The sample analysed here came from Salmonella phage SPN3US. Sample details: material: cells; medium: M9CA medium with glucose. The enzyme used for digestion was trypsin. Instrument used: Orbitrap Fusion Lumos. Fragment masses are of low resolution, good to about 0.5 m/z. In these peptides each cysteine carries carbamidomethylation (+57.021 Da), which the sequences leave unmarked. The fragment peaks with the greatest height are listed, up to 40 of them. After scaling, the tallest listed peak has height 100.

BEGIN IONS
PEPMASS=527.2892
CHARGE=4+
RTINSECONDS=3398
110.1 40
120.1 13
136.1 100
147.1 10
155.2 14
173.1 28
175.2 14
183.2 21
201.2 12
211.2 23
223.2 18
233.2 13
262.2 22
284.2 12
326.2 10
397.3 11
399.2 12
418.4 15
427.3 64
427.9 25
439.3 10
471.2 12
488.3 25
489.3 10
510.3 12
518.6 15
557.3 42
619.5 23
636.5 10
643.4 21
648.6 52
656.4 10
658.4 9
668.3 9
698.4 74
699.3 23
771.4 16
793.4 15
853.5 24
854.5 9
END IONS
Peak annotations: 110.1 imm(H), 136.1 imm(Y), 175.2 y1+, 223.2 a2+, 233.2 b2-H2O+, 262.2 y2+, 418.4 y7++, 471.2 y4-NH3+, 488.3 y4+, 489.3 y4+ isotope, 619.5 y16+++, 636.5 b11++, 648.6 y17+++, 698.4 y6+, 699.3 y6+ isotope
Best match: YSTRPPEILLTHPLPESR - high
Chemical formula: C95H152N26O28
Neutral mass: 2105.128 Da
Order taken from the database: T3-T11, P13-L14, P15-E16